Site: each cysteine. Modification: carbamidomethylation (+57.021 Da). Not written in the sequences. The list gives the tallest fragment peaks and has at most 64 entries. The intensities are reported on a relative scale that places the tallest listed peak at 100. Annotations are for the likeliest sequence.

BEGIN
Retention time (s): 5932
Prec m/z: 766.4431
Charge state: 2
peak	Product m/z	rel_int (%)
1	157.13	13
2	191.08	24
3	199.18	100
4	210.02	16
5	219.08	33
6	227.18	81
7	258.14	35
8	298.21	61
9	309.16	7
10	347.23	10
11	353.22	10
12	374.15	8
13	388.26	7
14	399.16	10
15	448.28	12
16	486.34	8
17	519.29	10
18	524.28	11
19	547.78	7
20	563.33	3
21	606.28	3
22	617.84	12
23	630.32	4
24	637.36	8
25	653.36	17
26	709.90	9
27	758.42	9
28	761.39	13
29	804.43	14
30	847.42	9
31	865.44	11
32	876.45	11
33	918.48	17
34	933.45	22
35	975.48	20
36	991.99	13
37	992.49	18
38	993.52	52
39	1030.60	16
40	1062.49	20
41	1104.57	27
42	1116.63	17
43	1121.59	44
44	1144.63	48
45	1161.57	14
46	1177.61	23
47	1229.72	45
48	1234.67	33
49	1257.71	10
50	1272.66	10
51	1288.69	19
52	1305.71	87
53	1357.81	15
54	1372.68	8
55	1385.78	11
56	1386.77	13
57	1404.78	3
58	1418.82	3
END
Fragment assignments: 199.18 (a2), 227.18 (b2), 258.14 (y2-NH3), 298.21 (b3), 388.26 (y3), 617.84 (y10(2+)), 653.36 (y11(2+)), 709.90 (y12(2+)), 804.43 (b7), 993.52 (y8), 1030.60 (b9), 1104.57 (y9-NH3), 1116.63 (a10), 1121.59 (y9), 1144.63 (b10), 1229.72 (a11), 1234.67 (y10), 1257.71 (b11), 1288.69 (y11-NH3), 1305.71 (y11), 1385.78 (b12), 1386.77 (b12+i)
Proposed peptide: IIAIQNEILNLQK and a sodium ion in place of a proton (+21.982 Da), position not fixed by the fragments [0.90]
From protein: Leucine-rich repeat-containing protein DDB_G0290503 isoform X1 (LOC106569441, A0ABM3CUI0)
Species: Salmo salar

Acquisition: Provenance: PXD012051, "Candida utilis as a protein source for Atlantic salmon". The origin of the sample is Salmo salar. Proteins were proteolysed with trypsin. Run on Q Exactive.